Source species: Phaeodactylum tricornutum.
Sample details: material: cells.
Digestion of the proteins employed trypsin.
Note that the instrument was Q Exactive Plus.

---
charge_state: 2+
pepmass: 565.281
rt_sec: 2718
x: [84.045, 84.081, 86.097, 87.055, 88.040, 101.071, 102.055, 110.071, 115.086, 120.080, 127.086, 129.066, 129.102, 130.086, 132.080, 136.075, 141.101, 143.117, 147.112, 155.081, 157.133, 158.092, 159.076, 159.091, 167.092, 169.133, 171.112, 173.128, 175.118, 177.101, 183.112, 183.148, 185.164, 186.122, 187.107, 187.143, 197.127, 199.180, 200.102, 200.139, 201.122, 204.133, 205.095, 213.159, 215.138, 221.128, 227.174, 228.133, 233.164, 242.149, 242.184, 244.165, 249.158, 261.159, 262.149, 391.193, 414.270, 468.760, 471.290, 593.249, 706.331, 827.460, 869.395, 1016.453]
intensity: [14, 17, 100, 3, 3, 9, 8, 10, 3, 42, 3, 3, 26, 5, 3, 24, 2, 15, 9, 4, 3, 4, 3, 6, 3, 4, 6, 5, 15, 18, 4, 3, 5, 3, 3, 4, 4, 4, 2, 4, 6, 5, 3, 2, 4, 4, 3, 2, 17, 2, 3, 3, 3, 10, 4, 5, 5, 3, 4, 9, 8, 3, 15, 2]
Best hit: LFYLSDESR, probability 0.99
Formula: C51H76N12O17 | Explained intensity: 55% | Protein: Naphthoate synthase (PTTT1_LOCUS20832, A0A8J9TBY2) | Organism: Phaeodactylum tricornutum | Precursor neutral mass: 1128.547 Da | Order not shown by the fragments: S5-D6
Annotated peaks: 175.118 [y1]; 262.149 [y2]; 391.193 [y3]; 593.249 [y5]; 706.331 [y6]; 869.395 [y7]; 1016.453 [y8]; 261.159 [b2]; 158.092 [y1-NH3]; 233.164 [a2]; 173.128 [LS-CO internal]; 183.112 [LS-H2O internal]; 201.122 [LS internal]; 84.045 [E-H2O immonium]; 86.097 [L/I immonium]; 88.040 [D immonium]; 102.055 [E immonium]; 120.080 [F immonium]; 136.075 [Y immonium]